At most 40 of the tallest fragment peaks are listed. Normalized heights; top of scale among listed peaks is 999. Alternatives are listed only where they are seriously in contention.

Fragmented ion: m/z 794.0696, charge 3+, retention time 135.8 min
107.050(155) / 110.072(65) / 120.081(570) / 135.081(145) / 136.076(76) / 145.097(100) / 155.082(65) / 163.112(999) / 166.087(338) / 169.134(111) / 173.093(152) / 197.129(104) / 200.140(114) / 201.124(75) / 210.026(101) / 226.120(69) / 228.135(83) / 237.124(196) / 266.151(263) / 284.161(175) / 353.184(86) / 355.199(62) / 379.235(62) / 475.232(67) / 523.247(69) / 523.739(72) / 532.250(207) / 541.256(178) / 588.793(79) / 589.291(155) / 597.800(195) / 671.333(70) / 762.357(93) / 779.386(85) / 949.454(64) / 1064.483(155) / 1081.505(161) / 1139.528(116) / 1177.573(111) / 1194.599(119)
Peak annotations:
  166.087 y1
  237.124 y2
  779.386 b7
  1081.505 b10
  541.256 b10++
  1194.599 b11
  597.800 b11++
  671.333 b12++
  762.357 b7-NH3
  949.454 b9-H2O
  475.232 b9-H2O++
  1064.483 b10-NH3
  532.250 b10-H2O++
  1177.573 b11-NH3
  588.793 b11-H2O++
  589.291 b11-NH3++
  145.097 int. AT-CO
  155.082 int. AT-H2O
  169.134 int. PV-CO
  173.093 int. AT
  197.129 int. PV
  200.140 int. NI-CO
  201.124 int. SI
  228.135 int. NI
  266.151 int. SPV-H2O
  284.161 int. SPV
  110.072 imm H
  120.081 imm F
Match: QLAHQSNSTNIFFSPVSIATAF (confidence 90%)
Modifications: none
Calculated mass: 2379.1859 Da
Mass error: +0.4 ppm
Explained intensity: 67%
Organism: Homo sapiens
Specificity: one end was not made by the enzyme

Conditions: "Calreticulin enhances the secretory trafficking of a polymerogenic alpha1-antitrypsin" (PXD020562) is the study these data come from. Sample source (organism): Homo sapiens. Protein digestion was performed with trypsin. Method used for fragmentation: HCD.